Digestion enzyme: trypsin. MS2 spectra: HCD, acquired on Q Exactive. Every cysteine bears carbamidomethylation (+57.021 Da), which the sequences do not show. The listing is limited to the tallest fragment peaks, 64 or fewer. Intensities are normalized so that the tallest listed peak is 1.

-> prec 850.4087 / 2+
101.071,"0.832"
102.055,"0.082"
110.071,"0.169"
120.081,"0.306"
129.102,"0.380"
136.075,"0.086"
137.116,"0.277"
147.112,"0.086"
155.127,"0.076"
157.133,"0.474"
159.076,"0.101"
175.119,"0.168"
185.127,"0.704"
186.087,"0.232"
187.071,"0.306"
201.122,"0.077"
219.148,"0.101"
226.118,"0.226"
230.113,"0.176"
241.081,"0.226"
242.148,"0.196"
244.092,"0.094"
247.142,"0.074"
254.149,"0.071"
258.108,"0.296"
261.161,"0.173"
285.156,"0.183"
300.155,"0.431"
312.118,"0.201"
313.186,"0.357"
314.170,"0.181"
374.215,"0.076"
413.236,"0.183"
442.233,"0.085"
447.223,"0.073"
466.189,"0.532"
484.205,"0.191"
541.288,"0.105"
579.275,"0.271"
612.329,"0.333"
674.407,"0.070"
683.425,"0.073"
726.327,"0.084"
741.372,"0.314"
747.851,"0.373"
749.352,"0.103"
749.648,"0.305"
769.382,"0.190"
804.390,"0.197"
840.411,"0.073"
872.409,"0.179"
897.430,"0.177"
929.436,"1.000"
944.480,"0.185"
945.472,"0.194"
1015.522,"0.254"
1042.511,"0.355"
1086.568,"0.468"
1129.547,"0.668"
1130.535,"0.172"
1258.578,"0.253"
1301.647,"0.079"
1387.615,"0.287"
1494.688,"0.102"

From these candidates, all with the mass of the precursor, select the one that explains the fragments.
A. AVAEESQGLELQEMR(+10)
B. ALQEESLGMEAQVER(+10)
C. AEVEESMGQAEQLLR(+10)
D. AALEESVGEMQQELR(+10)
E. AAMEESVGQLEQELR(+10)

Answer: B
The b and y ion matches total 2 for A, 14 for B, 2 for C, 1 for D and 2 for E.

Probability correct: 90%
Peak identities:
- y2, 314.170
- y3, 413.236
- y4, 541.288
- y5, 612.329
- y6, 741.372
- y7, 872.409
- y8, 929.436
- y9, 1042.511
- y10, 1129.547
- y11, 1258.578
- y12, 1387.615
- b2, 185.127
- b3, 313.186
- b4, 442.233
- y13-H2O^2, 749.352
- a2, 157.133
- imm Q, 101.071
- imm E, 102.055